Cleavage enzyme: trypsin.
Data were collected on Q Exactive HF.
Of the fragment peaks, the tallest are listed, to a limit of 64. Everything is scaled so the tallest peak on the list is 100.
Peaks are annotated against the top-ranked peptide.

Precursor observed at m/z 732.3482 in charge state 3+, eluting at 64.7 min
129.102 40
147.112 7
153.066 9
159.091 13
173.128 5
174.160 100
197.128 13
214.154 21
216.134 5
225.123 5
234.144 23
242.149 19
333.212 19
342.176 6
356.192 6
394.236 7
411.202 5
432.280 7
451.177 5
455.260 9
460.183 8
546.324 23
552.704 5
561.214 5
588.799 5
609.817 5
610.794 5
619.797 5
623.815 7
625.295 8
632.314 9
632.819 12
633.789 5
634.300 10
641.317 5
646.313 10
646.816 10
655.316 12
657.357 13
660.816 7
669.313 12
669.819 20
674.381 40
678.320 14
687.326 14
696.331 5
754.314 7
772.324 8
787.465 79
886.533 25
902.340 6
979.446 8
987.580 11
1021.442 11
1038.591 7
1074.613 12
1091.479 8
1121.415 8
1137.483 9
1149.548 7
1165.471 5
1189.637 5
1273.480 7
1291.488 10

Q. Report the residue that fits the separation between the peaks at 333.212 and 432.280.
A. The two peaks differ by 99.068; this matches valine (V), residue mass 99.068.

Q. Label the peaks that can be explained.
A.
y7 787.465
y1-H2O 129.102
y6 674.381
y8 886.533
y5 546.324
y2 234.144
a2 214.154
b2 242.149
y3 333.212
Imm-W 159.091
y6-NH3 657.357
y10 1074.613
y9 987.580
b11-H2O 1291.488
internal VLQN 455.260
b6 772.324
b9 1121.415
y4 432.280
y1 147.112
y7++ 394.236
b6-H2O 754.314
b7-NH3 902.340
internal QNV 342.176
internal LQN 356.192
y2-H2O 216.134
b2-NH3 225.123
b3-NH3 411.202
y11 1189.637

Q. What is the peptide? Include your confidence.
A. {"QIWDNDM[+15.9949]SDSTVLQNVVSK": "99%"}